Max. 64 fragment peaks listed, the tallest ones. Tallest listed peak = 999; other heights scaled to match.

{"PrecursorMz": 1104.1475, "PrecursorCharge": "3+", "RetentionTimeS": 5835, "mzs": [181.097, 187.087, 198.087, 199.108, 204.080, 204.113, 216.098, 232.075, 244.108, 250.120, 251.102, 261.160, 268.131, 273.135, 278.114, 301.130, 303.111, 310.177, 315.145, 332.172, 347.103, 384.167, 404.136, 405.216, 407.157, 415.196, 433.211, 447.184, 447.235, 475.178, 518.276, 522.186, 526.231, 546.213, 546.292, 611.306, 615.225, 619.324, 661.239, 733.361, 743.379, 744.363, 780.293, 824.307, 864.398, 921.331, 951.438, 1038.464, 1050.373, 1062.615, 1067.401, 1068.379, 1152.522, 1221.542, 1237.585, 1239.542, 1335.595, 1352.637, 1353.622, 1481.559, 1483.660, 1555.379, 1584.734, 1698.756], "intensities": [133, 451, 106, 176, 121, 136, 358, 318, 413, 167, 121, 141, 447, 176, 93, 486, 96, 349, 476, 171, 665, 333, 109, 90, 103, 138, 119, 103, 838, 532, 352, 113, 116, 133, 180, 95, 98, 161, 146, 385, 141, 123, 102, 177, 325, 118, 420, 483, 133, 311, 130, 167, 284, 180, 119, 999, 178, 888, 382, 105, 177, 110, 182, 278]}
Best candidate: AGWC(+57.02)ADYNEPTSFLNTMLSNSSMNTAHYK (0.99)
PTMs: carbamidomethylation on C4; Calculated monoisotopic mass: 3309.4165 Da; Precursor mass error: +1.2 ppm; Bonds covered: 20 of 28
Marked peaks: PT-H2O internal at 181.097, NT-H2O internal at 198.087, PT internal at 199.108, C(+57.02)A-CO internal at 204.080, NT internal at 216.098, C(+57.02)A internal at 232.075, GW internal at 244.108, YN-CO internal at 250.120, FL internal at 261.160, HY-CO internal at 273.135, YN internal at 278.114, HY internal at 301.130, y2 at 310.177, b3 at 315.145, C(+57.02)AD internal at 347.103, GWC(+57.02) internal at 404.136, YNE internal at 407.157, PTSF internal at 433.211, a4 at 447.184, y3 at 447.235, b4 at 475.178, y4 at 518.276, DYNE internal at 522.186, b5 at 546.213, PTSFL internal at 546.292, y5 at 619.324, b6 at 661.239, y6 at 733.361, b7 at 824.307, y7 at 864.398, b8-NH3 at 921.331, y8 at 951.438, y9 at 1038.464, b9-NH3 at 1050.373, b9 at 1067.401, y10 at 1152.522, y11-H2O at 1221.542, y11 at 1239.542, y12-NH3 at 1335.595, y12 at 1352.637, b13-H2O at 1481.559, y13 at 1483.660, y14 at 1584.734, y15 at 1698.756

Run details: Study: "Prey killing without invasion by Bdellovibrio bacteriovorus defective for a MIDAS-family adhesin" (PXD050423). Proteomics of empty E. coli prey bdelloplasts left after predation by a Bdellovibrio bacteriovorus mutant lacking the MIDAS adhesin gene bd0875. The aim was to show that predator proteins secreted during failed invasion remain in the dead prey. A single enriched sample was analysed. The sample: organism: Escherichia coli prey with Bdellovibrio bacteriovorus predator; strain: B. bacteriovorus HD100 Δbd0875 on E. coli S17-1; material: empty bdelloplasts enriched by Percoll gradient; genotype: predator deletion of bd0875 (MIDAS adhesin). Cleavage enzyme: trypsin. Data were collected with HCD fragmentation on Q Exactive.